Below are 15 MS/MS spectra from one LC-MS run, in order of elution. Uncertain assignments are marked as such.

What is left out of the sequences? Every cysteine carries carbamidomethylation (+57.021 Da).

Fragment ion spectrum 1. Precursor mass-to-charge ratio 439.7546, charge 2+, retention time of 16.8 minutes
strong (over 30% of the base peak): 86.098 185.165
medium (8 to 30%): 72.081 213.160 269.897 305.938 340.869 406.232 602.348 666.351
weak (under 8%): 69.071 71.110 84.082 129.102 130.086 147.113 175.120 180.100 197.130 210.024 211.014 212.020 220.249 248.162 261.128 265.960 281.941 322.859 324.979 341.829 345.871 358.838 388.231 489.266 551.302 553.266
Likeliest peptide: IVIM(ox)SATK
Confidence: near certain
Fragment ions: 147.113 y1; 248.162 y2; 406.232 y4; 553.266 y5; 666.351 y6; 213.160 b2; 129.102 y1-H2O; 130.086 y1-NH3; 489.266 y5-CH4SO; 602.348 y6-CH4SO; 185.165 a2; 261.128 int. IM(ox); 72.081 imm. V; 84.082 imm. K-NH3; 86.098 imm. L/I

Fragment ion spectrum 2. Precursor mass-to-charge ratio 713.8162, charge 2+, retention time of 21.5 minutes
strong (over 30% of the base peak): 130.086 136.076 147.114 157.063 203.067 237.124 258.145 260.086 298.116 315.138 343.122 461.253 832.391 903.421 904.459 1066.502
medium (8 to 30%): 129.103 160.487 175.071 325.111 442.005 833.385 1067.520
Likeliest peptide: SDGTYANQEWQK
Confidence: near certain
Fragment ions: 147.114 y1; 461.253 y3; 832.391 y6; 903.421 y7; 1066.502 y8; 203.067 b2; 260.086 b3; 129.103 y1-H2O; 130.086 y1-NH3; 258.145 y2-NH3; 343.122 b4-H2O; 175.071 a2; 136.076 imm. Y

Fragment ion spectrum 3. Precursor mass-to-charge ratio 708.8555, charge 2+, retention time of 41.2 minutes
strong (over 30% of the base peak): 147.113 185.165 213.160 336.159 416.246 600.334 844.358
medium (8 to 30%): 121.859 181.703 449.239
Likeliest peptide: VLINDM(ox)DPSPATK
Confidence: very likely
Fragment ions: 147.113 y1; 416.246 y4; 600.334 y6; 213.160 b2; 185.165 a2

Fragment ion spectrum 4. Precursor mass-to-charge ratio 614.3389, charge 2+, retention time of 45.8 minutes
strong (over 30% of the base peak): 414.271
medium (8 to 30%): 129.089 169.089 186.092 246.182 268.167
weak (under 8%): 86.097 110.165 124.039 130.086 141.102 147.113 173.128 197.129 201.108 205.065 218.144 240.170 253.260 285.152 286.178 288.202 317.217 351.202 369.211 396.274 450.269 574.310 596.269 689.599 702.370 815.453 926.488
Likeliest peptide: GQVQLQNELAK
Confidence: very likely
Fragment ions: 147.113 y1; 218.144 y2; 574.310 y5; 702.370 y6; 815.453 y7; 285.152 b3; 130.086 y1-NH3; 926.488 y8-NH3; 86.097 imm. L/I

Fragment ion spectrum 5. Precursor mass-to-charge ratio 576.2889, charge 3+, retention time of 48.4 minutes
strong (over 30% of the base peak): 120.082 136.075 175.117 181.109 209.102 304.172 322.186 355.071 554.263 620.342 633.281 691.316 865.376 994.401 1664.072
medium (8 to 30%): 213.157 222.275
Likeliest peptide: HALLGAGIESSHSYER
Confidence: very likely
Fragment ions: 175.117 y1; 554.263 y4; 691.316 y5; 865.376 y7; 209.102 b2; 322.186 b3; 620.342 b7; 304.172 b3-H2O; 181.109 a2; 136.075 imm. Y

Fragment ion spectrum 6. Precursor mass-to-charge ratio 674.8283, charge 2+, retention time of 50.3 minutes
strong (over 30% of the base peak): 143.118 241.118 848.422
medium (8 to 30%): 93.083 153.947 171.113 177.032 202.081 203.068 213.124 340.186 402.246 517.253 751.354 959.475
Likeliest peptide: GLSDQPSFDQVR
Confidence: very likely
Fragment ions: 402.246 y3; 848.422 y7; 171.113 b2; 959.475 y8-NH3; 143.118 a2; 203.068 int. SD

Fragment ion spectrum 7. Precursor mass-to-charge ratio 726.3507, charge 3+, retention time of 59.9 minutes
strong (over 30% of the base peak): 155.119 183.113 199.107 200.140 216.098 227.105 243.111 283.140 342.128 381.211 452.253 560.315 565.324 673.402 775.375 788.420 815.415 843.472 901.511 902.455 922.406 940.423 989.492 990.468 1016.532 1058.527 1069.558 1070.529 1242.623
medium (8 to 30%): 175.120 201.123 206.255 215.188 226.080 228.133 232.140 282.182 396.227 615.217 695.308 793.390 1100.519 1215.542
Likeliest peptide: SSQNTDLTVNQSSSYLAAYK
Confidence: very likely
Fragment ions: 381.211 y3; 452.253 y4; 565.324 y5; 815.415 y7; 902.455 y8; 989.492 y9; 1100.519 y10-NH3

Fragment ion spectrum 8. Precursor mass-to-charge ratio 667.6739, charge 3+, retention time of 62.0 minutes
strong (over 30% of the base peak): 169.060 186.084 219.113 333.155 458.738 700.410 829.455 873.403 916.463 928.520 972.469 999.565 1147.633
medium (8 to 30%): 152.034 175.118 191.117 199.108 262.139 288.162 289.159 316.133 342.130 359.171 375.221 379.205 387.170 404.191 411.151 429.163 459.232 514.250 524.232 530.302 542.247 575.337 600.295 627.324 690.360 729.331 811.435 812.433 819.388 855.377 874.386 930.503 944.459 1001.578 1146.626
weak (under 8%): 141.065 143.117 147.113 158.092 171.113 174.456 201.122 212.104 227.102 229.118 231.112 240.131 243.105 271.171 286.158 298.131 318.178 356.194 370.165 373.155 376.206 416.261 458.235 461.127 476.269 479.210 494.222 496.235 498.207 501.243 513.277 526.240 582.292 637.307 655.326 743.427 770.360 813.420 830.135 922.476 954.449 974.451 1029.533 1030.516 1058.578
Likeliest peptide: KNEEVESGVLPEDSILDK
Confidence: near certain
Fragment ions: 147.113 y1; 262.139 y2; 375.221 y3; 575.337 y5; 690.360 y6; 916.463 y8; 458.738 y8++; 1029.533 y9; 600.295 b5; 729.331 b6; 873.403 b8; 972.469 b9; 582.292 b5-H2O; 855.377 b8-H2O; 954.449 b9-H2O; 944.459 a9; 342.130 int. PED; 429.163 int. PEDS; 542.247 int. PEDSI; 655.326 int. PEDSIL
Likely co-fragmented peptide: GQFAVEGINQLR (2+), giving 175.118 y1; 333.155 b3; 404.191 b4; 416.261 y3; 530.302 y4; 700.410 y6; 829.455 y7; 928.520 y8; 1146.626 y10

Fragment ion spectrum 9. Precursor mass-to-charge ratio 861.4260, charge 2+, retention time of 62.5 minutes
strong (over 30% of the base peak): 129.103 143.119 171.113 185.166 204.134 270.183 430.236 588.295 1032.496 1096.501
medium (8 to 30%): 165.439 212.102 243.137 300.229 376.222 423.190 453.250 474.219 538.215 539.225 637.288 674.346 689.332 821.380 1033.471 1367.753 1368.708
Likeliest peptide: GIVIENPNFTVDM(ox)EK
Confidence: very likely
Fragment ions: 423.190 y3; 538.215 y4; 637.288 y5; 1096.501 y9; 171.113 b2; 270.183 b3; 129.103 y1-H2O; 474.219 y4-CH4SO; 1032.496 y9-CH4SO; 143.119 a2

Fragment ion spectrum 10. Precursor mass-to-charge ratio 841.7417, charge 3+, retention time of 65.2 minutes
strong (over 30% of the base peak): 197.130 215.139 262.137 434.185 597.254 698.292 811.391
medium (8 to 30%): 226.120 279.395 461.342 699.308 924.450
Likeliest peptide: EISAEEANKINDADVIITYGDDK
Confidence: very likely
Fragment ions: 262.137 y2; 434.185 y4; 597.254 y5; 698.292 y6; 811.391 y7; 924.450 y8; 215.139 a2

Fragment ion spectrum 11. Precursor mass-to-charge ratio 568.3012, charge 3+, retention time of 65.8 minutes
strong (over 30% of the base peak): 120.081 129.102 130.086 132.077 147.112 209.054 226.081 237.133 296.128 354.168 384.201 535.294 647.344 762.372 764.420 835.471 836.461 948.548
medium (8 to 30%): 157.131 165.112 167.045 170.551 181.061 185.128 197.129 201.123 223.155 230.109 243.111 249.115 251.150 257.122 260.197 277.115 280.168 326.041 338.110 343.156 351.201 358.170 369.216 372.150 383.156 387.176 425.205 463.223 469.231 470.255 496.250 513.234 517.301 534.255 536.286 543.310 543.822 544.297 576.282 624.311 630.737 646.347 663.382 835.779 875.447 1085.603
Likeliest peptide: NQEFVHIATQQFIK
Confidence: near certain
Fragment ions: 147.112 y1; 260.197 y2; 663.382 y5; 764.420 y6; 835.471 y7; 948.548 y8; 1085.603 y9; 543.310 y9++; 243.111 b2; 372.150 b3; 129.102 y1-H2O; 130.086 y1-NH3; 646.347 y5-NH3; 226.081 b2-NH3; 576.282 b10-NH3++; 358.170 int. TQQ; 384.201 int. FVH; 120.081 imm. F

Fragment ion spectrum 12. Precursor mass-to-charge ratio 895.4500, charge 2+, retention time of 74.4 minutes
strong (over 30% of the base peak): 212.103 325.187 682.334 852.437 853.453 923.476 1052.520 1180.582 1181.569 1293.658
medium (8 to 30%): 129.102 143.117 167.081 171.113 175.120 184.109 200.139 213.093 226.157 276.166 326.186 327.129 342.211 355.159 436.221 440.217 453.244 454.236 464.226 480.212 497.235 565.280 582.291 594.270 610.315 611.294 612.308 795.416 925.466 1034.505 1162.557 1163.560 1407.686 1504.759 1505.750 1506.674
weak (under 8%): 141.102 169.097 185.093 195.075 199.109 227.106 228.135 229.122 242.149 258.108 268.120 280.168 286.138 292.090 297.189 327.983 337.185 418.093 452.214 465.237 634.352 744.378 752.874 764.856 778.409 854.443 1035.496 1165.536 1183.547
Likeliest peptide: GIDPNLQEAGIAFGMTR
Confidence: near certain
Fragment ions: 175.120 y1; 276.166 y2; 464.226 y4; 611.294 y5; 682.334 y6; 795.416 y7; 852.437 y8; 923.476 y9; 1052.520 y10; 1180.582 y11; 1293.658 y12; 1407.686 y13; 1504.759 y14; 752.874 y14++; 171.113 b2; 286.138 b3; 497.235 b5; 610.315 b6; 594.270 y5-NH3; 453.244 y9-H2O++; 1034.505 y10-H2O; 1035.496 y10-NH3; 1163.560 y11-NH3; 744.378 y14-NH3++; 480.212 b5-NH3; 1162.557 b12-NH3; 143.117 a2; 184.109 int. PN-CO; 200.139 int. NL-CO; 212.103 int. PN; 228.135 int. NL; 242.149 int. LQ; 258.108 int. QE; 325.187 int. PNL; 327.129 int. DPN; 440.217 int. IDPN; 582.291 int. PNLQE; 1505.750 y14 M+1

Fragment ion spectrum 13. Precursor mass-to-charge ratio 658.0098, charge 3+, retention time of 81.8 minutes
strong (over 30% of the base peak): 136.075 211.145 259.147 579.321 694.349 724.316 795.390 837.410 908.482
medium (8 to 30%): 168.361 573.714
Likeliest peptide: IGDHTEALLNLTDYLQR
Confidence: very likely
Fragment ions: 579.321 y4; 694.349 y5; 795.390 y6; 908.482 y7; 724.316 b7; 837.410 b8; 136.075 imm. Y

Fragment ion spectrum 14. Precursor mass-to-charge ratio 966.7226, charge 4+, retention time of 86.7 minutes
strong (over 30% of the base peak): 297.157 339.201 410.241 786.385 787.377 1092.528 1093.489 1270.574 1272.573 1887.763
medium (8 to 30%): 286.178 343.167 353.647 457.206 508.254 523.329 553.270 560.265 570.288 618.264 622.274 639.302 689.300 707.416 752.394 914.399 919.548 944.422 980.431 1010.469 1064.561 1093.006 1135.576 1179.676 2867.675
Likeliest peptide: DLNNLSLPQLALLAGM(ox)PQAPNQYDPYSHPEAAQDR
Confidence: toss-up
Fragment ions: 786.385 y7; 1010.469 y9; 1270.574 y11; 944.422 y16++; 343.167 b3; 457.206 b4; 570.288 b5; 553.270 b5-NH3; 639.302 b6-H2O; 752.394 b7-H2O; 297.157 int. PQA; 410.241 int. PQLA; 508.254 int. PQAPN; 523.329 int. PQLAL

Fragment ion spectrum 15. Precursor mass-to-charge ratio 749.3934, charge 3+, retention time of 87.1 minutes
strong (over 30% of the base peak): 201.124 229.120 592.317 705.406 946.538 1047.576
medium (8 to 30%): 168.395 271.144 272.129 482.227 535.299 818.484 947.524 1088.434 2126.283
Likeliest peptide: VEVGNVLMDNQTGAILGFVGGR
Confidence: very likely
Fragment ions: 535.299 y5; 592.317 y6; 705.406 y7; 818.484 y8; 946.538 y10; 1047.576 y11; 229.120 b2; 482.227 b5-NH3; 201.124 a2

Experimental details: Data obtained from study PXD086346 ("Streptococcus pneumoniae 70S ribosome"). Sample origin: Streptococcus pneumoniae TIGR4. The study checks for ribosomal protein bL27 and its N-terminal processing in purified 70S ribosomes of Streptococcus pneumoniae. Ribosomes from wild-type TIGR4 are compared with those from a TIGR4 mutant lacking the Prp protease, one run each. Sample details: strain: TIGR4; material: purified 70S ribosome; genotype: wild type; extract: in-gel trypsin digest, three gel slices. Proteolytic enzyme: trypsin. The data come from Q Exactive HF.